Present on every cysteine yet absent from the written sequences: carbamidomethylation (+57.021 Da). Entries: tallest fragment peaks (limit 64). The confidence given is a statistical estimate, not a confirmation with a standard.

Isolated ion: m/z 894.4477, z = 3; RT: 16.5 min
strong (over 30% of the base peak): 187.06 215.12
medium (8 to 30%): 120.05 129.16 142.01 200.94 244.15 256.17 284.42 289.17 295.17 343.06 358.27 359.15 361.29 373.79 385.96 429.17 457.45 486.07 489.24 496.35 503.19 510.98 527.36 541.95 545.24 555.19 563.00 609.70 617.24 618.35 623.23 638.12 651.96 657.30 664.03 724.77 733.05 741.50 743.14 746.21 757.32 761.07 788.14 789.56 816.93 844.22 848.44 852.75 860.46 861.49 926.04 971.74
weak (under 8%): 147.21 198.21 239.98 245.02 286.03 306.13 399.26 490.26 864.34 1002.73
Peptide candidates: {"DVAGCEEAKLEIMEFVNFLKNPK": 0.99}
Calculated monoisotopic mass: 2680.3241 Da | Precursor mass error: -1.0 ppm
Marked peaks:
y1	147.21
y2	244.15
y3	358.27
y6++	373.79
y7	860.46
y10++	618.35
b2	215.12
b3	286.03
b4	343.06
b5	503.19
a2	187.06
immonium F	120.05

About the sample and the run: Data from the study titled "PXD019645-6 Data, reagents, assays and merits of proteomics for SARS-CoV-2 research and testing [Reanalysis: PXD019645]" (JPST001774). Digestion of the proteins employed trypsin. MS used: Orbitrap Fusion Lumos. Fragments were measured at unit resolution, so match them within 0.5 m/z.